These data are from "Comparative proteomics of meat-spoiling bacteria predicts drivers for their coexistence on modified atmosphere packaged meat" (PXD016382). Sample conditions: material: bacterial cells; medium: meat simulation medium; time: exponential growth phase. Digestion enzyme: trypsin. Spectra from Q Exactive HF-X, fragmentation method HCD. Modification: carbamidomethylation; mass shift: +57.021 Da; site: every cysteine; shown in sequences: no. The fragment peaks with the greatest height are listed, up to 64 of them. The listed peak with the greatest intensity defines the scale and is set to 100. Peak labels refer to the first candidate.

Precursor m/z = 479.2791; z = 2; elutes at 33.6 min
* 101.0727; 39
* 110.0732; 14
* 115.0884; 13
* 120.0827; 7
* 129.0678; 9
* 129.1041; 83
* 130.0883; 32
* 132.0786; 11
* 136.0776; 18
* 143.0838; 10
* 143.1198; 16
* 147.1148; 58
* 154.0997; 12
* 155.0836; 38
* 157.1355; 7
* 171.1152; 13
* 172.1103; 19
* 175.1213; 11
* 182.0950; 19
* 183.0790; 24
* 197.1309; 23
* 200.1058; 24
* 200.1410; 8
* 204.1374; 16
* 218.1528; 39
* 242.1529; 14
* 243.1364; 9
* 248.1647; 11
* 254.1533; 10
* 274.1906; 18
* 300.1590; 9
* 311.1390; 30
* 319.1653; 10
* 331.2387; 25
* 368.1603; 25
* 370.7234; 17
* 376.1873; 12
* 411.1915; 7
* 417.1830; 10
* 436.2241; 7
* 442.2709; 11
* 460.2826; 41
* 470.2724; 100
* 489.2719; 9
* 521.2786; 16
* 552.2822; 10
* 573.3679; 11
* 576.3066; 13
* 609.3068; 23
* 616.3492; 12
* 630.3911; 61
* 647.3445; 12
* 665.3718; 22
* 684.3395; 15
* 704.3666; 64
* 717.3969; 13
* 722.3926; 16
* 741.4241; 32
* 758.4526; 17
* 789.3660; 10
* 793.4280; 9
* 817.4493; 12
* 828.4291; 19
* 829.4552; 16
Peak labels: 101.0727 = a1, 129.1041 = y1-H2O, 130.0883 = y1-NH3, 143.1198 = GI-CO internal, 147.1148 = y1, 171.1152 = GI internal, 172.1103 = a2, 182.0950 = b2-H2O, 183.0790 = b2-NH3, 200.1058 = b2, 200.1410 = y2-H2O, 218.1528 = y2, 243.1364 = IE internal, 300.1590 = GIE internal, 311.1390 = b3-NH3, 331.2387 = y3, 368.1603 = b4-NH3, 370.7234 = y7-H2O²⁺, 442.2709 = y4-H2O, 460.2826 = y4, 470.2724 = precursor-H2O²⁺, 573.3679 = y5, 609.3068 = b6-H2O, 630.3911 = y6, 722.3926 = b7-H2O, 741.4241 = y7-NH3, 758.4526 = y7, 793.4280 = b8-H2O
Candidate: QAQGIELAK (99%)
Calculated monoisotopic mass: 956.5291 Da; Precursor mass error: +15.2 ppm; Bond coverage: 7 of 8; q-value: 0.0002; Protein: Resolvase/invertase-type recombinase catalytic domain-containing protein (BN424_pb0006, A0A1Z5AYZ9); Protein positions: 129-137; Protein's organism: Carnobacterium maltaromaticum; Neutral mass: 956.544 Da; Residues the ladder does not order: Q1-A2